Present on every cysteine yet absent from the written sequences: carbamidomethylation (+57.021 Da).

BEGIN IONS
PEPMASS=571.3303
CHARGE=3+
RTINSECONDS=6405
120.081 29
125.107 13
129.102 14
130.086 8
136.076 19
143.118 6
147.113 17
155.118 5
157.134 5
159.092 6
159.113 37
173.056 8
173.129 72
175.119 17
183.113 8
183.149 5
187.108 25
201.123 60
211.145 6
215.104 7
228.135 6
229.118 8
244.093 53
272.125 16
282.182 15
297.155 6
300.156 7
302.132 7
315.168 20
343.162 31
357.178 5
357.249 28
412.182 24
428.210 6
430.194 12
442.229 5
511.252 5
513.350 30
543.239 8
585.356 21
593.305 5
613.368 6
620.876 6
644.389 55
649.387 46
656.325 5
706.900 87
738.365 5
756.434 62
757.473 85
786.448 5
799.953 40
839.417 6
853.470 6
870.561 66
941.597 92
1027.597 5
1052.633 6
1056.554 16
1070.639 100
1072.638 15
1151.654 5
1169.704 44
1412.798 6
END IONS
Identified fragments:
147.113: y1 +K
357.249: y3 +PL
513.350: y4 +R
644.389: y5 +M
757.473: y6 +L
870.561: y7 +L
941.597: y8 +A
1169.704: y10 +ID
585.356: y10^2
620.876: y11^2 +A
649.387: y12^2 +G
1412.798: y13 +D
706.900: y13^2
756.434: y14^2 +V
799.953: y15^2 +S
201.123: b2 +LS
129.102: y1-H2O
130.086: y1-NH3
183.113: b2-H2O
282.182: b3-H2O
173.129: a2
159.113: SV-CO internal
173.056: DG internal
183.149: PL-CO internal
187.108: SV internal
211.145: PL internal
215.104: VD internal
229.118: ID internal
244.093: DGA internal
272.125: VDG internal
300.156: AID internal
343.162: VDGA internal
357.178: DGAI internal
Peptide: LSVDGAIDALLMRPLK
Chance of being right: 99%
Theoretical neutral mass: 1710.9702 Da
Error: -0.7 ppm
Matched intensity: 74%
Bond coverage: 13 of 15
Protein: Glycerol-3-phosphate dehydrogenase [NAD(P)+] (gpsA, A0A3G8M3C1)
Order not shown by the fragments: I7-D8, P14-L15

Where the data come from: Sample organism: Methylocystis hydrogenophila. Sample conditions: strain: SC2; material: cells. Digestion protease: trypsin. Data acquired on Q Exactive.